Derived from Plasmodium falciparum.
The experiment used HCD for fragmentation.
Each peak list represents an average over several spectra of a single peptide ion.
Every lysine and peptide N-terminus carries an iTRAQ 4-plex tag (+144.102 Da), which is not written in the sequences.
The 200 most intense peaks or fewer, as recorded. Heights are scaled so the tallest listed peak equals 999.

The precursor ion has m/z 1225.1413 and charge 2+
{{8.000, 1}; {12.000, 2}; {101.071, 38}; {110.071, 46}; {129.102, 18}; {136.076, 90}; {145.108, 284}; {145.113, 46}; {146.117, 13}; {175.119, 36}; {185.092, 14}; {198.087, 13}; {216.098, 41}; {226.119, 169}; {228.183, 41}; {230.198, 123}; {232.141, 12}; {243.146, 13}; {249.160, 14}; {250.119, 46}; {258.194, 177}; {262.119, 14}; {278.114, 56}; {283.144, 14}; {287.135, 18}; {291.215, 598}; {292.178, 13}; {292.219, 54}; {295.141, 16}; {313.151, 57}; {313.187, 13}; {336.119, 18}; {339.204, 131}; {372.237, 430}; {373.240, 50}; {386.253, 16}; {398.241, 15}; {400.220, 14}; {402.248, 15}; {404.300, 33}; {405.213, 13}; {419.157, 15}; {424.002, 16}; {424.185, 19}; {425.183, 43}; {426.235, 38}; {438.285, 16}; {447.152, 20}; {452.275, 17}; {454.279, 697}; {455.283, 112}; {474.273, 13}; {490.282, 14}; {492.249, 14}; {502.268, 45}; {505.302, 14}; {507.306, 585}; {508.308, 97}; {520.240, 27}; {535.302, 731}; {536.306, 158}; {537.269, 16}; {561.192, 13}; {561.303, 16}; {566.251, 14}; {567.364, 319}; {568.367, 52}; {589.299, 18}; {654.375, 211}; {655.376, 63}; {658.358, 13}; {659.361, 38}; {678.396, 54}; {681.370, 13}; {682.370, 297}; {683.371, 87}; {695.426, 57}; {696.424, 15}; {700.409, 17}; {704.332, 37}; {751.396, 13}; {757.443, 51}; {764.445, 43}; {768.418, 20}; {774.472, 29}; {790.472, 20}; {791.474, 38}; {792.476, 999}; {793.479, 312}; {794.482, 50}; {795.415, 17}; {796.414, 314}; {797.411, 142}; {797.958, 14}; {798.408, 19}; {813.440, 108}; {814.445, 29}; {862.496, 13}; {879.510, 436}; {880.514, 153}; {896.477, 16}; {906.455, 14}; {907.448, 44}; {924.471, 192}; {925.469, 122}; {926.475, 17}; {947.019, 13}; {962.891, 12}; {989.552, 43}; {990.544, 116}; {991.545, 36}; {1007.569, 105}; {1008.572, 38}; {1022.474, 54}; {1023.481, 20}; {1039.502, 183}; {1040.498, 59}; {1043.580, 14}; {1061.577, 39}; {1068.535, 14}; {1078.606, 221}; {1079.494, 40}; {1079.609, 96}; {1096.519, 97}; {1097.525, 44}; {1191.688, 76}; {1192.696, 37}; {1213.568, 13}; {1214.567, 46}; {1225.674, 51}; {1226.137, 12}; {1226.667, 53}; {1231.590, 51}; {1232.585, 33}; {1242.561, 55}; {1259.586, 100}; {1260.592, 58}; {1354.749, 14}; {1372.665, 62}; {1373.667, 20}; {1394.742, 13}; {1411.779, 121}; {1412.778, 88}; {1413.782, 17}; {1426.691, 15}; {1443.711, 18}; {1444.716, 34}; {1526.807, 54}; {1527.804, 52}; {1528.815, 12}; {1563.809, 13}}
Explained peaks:
792.476	y5
535.302	b3
454.279	y2
291.215	y1
507.306	a3
879.510	y6
372.237	b2
567.364	y3
796.414	b5
793.479	y5 iso1
682.370	b4
145.108	tag ion
1078.606	y8
654.375	a4
924.471	b6
258.194	b1
226.119	PQ internal
536.306	b3 iso1
880.514	y6 iso1
797.411	b5 iso1
339.204	PQL internal
230.198	a1
925.469	b6 iso1
1411.779	y11
990.544	y7-17
455.283	y2 iso1
1007.569	y7
508.308	a3 iso1
1079.609	y8 iso1
136.076	imm Y
1412.778	y11 iso1
683.371	b4 iso1
1191.688	y9
655.376	a4 iso1
313.151	QSP internal
695.426	y4
278.114	NY internal
678.396	y4-17
292.219	y1 iso1
568.367	y3 iso1
794.482	y5 iso2
373.240	b2 iso1
250.119	NY-28 internal
502.268	PQLY internal
907.448	b6-17
989.552	y7-18
425.183	NYF internal
216.098	QS internal
1061.577	y8-17
1008.572	y7 iso1
426.235	SPQL internal
101.071	imm Q
1192.696	y9 iso1
991.545	y7-17 iso1
768.418	a5
798.408	b5 iso2
287.135	AQS internal
926.475	b6 iso2
1413.782	y11 iso2
295.141	QSP-18 internal
896.477	a6
696.424	y4 iso1
1354.749	y10
185.092	SP internal
262.119	FN internal
906.455	b6-18
400.220	LAQS internal
198.087	QS-18 internal
313.187	LAQ internal
405.213	QLY internal
1394.742	y11-17
Proposed peptide: INYFNQNGYLAQSPQLYK, probability 0.99
Elemental formula: C108[13C]6H169N27[15N]2O31
Matched intensity: 81%
Cleavages seen: 17 of 17
Order not fixed by the main ion series: none